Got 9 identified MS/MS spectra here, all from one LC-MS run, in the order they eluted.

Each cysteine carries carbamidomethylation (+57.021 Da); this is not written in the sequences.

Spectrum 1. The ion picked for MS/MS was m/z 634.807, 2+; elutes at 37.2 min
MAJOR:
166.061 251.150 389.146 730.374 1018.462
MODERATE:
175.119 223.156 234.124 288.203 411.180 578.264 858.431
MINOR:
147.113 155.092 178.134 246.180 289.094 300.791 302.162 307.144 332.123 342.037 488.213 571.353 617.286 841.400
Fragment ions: y1 +R at 175.119; y2 +L at 288.203; y6 at 730.374; y7 +Q at 858.431; y8 +C at 1018.462; y9^2+ +H at 578.264; b2 +LH at 251.150; b3 +C at 411.180; y7-17 at 841.400; a2 at 223.156; int CQ at 289.094
Top candidate: LHCQPESELR (confidence 99%)
Explained intensity: 68%
Protein's organism: Rattus norvegicus

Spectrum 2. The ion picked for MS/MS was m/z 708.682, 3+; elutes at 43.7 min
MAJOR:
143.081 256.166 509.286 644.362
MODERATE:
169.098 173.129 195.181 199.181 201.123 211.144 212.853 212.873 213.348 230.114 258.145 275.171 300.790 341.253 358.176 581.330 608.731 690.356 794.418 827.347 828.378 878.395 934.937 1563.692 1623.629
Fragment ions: y2 +QK at 275.171; y4 +PH at 509.286; y6 +RE at 794.418; y15^2+ at 878.395; y16^2+ +L at 934.937; b2 +AA at 143.081; b3 +L at 256.166; y2-17 at 258.145; b6-17 at 581.330; int TQ at 230.114
Top candidate: AALLTQQADSSEDREPHQK (confidence 90%)
Explained intensity: 48%
Protein's organism: Rattus norvegicus

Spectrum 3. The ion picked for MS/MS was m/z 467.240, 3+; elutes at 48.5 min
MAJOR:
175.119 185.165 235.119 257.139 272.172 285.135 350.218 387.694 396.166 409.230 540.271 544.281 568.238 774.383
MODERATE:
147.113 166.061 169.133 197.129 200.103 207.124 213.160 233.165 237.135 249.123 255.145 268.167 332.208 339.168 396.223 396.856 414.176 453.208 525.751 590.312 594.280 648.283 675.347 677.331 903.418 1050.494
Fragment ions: y1 +R at 175.119; y2 +P at 272.172; y3 +H at 409.230; y4 +M at 540.271; y5 +H at 677.331; y5^2+ at 339.168; y6 +P at 774.383; y6^2+ at 387.694; y7 +E at 903.418; y8 +F at 1050.494; y8^2+ at 525.751; y9^2+ +H at 594.280; b2 +LV at 213.160; b3 +H at 350.218; y2-17 at 255.145; b3-18 at 332.208; a2 at 185.165; int PH-28 at 207.124; int PH at 235.119; int VH at 237.135; int HF-28 at 257.139; int HF at 285.135; int HFE-18 at 396.166; int HFE at 414.176
Top candidate: LVHFEPHMHPR (confidence 99%)
Explained intensity: 76%

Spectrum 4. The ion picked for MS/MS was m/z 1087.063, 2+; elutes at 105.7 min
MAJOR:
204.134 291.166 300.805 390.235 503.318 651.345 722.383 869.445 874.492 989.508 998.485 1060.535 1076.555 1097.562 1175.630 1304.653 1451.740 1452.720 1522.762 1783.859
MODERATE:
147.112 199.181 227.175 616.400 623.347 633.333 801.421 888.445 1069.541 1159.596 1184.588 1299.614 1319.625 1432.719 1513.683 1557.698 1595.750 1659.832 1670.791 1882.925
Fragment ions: y1 +K at 147.112; y2 +G at 204.134; y3 +S at 291.166; y4 +V at 390.235; y5 +I at 503.318; y6 +L at 616.400; y9 +SGN at 874.492; y10 +D at 989.508; y11 +S at 1076.555; y12 +V at 1175.630; y13 +E at 1304.653; y14 +F at 1451.740; y15 +A at 1522.762; y16 +H at 1659.832; b2 +LL at 227.175; b6 at 651.345; b7 +A at 722.383; b8 +F at 869.445; b9 +E at 998.485; b10 +V at 1097.562; b11 +S at 1184.588; b12 +D at 1299.614; b15 +SGN at 1557.698; b16 +L at 1670.791; b17 +I at 1783.859; b18 +V at 1882.925; b6-18 at 633.333; a2 at 199.181; a6 at 623.347
Top candidate: LLEASHAFEVSDSGNLIVSGK (confidence 99%)
Explained intensity: 80%
Protein's organism: Rattus norvegicus

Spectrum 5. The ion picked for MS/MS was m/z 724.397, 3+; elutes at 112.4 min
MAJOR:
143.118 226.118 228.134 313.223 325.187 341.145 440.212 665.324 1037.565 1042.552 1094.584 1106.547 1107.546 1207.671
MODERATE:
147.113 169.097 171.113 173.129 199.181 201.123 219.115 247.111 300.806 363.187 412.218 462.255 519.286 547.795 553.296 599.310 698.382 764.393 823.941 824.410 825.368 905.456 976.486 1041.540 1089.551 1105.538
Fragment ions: y1 +K at 147.113; y3 +SE at 363.187; y4 +V at 462.255; y5 +H at 599.310; y6 +V at 698.382; y9 +PEL at 1037.565; y9^2+ at 519.286; y10 +G at 1094.584; y10^2+ at 547.795; y11 +L at 1207.671; y15^2+ at 823.941; b2 +IS at 201.123; a2 at 173.129; int PQV at 325.187; int PNE at 341.145; int SPQV at 412.218; int VPNE at 440.212; int PNEVL at 553.296; int PQVPNE at 665.324
Top candidate: ISPQVPNEVLGPELVHVSEK (confidence 99%)
Explained intensity: 43%
Protein's organism: Rattus norvegicus

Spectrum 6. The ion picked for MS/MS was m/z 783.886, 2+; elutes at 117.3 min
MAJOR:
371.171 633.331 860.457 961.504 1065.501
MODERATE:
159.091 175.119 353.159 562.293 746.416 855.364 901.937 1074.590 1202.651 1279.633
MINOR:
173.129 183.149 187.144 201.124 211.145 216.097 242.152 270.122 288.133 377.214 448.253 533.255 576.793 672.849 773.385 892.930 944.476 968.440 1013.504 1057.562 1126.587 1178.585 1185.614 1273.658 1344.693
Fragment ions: y1 +R at 175.119; y6 at 855.364; y7 +I at 968.440; y8 +P at 1065.501; y8^2+ at 533.255; y9 +L at 1178.585; y10 +T at 1279.633; b2 +WT at 288.133; b2-18 at 270.122; b3-18 at 371.171; imm(W) at 159.091
Top candidate: WTTLPICVEYER (confidence 99%)
Explained intensity: 37%
Protein's organism: Rattus norvegicus

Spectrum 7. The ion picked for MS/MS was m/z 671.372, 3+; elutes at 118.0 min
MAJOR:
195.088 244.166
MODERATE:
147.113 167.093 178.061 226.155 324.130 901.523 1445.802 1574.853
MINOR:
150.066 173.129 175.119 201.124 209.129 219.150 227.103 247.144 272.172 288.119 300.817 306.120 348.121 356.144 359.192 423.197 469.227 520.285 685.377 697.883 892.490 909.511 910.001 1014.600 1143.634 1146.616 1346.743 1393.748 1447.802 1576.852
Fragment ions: y1 +K at 147.113; y2 +P at 244.166; y3 +D at 359.192; y16^2+ at 909.511; b2 +GH at 195.088; b3 +E at 324.130; b4 +V at 423.197; b8 at 892.490; b13 at 1393.748; y2-18 at 226.155; b3-18 at 306.120; a2 at 167.093; int VT-28 at 173.129; int VT at 201.124; int FV-28 at 219.150; int FV at 247.144
Top candidate: GHEVTVLRPSAFVFLDPK (confidence 90%)
Explained intensity: 64%
Protein's organism: Rattus norvegicus

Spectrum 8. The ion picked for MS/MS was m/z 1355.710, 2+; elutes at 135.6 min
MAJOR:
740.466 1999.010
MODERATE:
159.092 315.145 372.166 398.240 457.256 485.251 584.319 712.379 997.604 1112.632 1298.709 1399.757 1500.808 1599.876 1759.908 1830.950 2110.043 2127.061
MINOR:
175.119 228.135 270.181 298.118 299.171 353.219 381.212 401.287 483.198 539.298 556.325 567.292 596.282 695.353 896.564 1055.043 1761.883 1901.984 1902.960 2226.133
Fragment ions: y1 +R at 175.119; y3 +LL at 401.287; y6 +PLE at 740.466; y8 +GV at 896.564; y9 +T at 997.604; y10 +D at 1112.632; y11 +W at 1298.709; y12 +T at 1399.757; y13 +T at 1500.808; y14 +V at 1599.876; y15 +C at 1759.908; y16 +A at 1830.950; y17 +A at 1901.984; b2 +WQ at 315.145; b3 +G at 372.166; b4 +L at 485.251; b5 +V at 584.319; b6 +Q at 712.379; y19-18^2+ at 1055.043; b2-17 at 298.118; b5-17 at 567.292; b6-17 at 695.353; a4 at 457.256; a5 at 556.325; int VQ at 228.135; int GLV at 270.181; int QGL at 299.171; int QGLV at 398.240; imm(W) at 159.092
Top candidate: WQGLVQPAACVTTWDTGVPLELLR (confidence 99%)
Explained intensity: 69%
Protein's organism: Rattus norvegicus

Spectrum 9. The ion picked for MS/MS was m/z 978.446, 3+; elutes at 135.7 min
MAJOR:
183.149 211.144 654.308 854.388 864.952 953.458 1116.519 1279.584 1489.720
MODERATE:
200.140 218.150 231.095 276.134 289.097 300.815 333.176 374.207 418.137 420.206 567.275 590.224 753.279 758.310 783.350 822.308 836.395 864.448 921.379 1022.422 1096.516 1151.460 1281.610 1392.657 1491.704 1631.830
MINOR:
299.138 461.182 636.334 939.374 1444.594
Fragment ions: y2 +AK at 218.150; y3 +D at 333.176; y4 +S at 420.206; y5 +F at 567.275; y6 +S at 654.308; y7 +E at 783.350; y8 +A at 854.388; y9 +V at 953.458; y10 +Y at 1116.519; y11 +Y at 1279.584; y12 +L at 1392.657; y13 +P at 1489.720; b4 at 461.182; b5 +E at 590.224; b6 +Y at 753.279; b12 at 1444.594; y2-18 at 200.140; b7-18 at 822.308; b8-18 at 921.379; b9-18 at 1022.422; b10-18 at 1151.460; int PL-28 at 183.149; int PL at 211.144; int TE at 231.095; int FQ at 276.134; int CQ at 289.097; int PLY at 374.207; int CQE at 418.137; int PLYYV at 636.334
Top candidate: TACQEYSVTEFQPLYYVAESFSDAK (confidence 99%)
Explained intensity: 80%
Protein's organism: Rattus norvegicus

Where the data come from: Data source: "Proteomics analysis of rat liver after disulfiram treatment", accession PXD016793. The sample is from Rattus norvegicus. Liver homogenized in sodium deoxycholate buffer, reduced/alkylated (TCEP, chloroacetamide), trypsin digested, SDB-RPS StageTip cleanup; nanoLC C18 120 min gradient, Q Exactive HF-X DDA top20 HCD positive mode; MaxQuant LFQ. Conditions of this sample: strain: Sprague-Dawley; material: liver; treatment: none (standard diet alone); dose: 0 mg/kg body weight; medium: standard diet; time: 12 weeks. The protein sample was treated with trypsin for digestion. Fragmentation by HCD.